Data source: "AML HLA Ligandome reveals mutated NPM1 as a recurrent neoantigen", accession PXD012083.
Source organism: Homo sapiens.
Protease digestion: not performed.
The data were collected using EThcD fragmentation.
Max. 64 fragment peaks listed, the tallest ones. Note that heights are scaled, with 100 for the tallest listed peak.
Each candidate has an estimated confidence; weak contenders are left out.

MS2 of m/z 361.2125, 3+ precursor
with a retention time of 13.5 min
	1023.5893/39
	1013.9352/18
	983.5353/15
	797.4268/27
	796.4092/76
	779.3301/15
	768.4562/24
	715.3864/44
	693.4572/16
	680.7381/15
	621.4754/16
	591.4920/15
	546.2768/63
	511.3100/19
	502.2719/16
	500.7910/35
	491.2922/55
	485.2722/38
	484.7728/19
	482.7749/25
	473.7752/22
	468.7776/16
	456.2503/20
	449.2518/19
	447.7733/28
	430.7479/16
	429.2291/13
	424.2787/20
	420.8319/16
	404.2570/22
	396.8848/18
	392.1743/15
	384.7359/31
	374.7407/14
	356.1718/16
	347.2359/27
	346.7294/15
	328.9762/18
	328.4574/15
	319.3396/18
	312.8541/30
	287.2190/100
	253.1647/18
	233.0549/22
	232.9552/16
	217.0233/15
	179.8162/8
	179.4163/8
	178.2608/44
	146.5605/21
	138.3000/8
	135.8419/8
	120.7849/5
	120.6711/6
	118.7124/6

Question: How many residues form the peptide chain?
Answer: The peptide has 9 residues.

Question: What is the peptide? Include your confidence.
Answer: IRHIRNSSV
Certainty: 99%
Not ruled out: none

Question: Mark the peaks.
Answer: 484.7728 y8^2+, 546.2768 z5, 482.7749 b8^2+, 287.2190 c2, 424.2787 c3, 693.4572 c5, 347.2359 c5^2+, 404.2570 c6^2+, 447.7733 c7^2+, 491.2922 c8^2+, 797.4268 z7+H, 253.1647 b2-NH3, 430.7479 b7-NH3^2+, 473.7752 b8-H2O^2+

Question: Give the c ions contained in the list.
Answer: c2, c3, c5, c6, c7 and c8.

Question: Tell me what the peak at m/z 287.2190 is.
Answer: m/z 287.2190, ion c2, the first 2 residues (IR), charge 1+.

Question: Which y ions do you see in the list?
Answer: y8.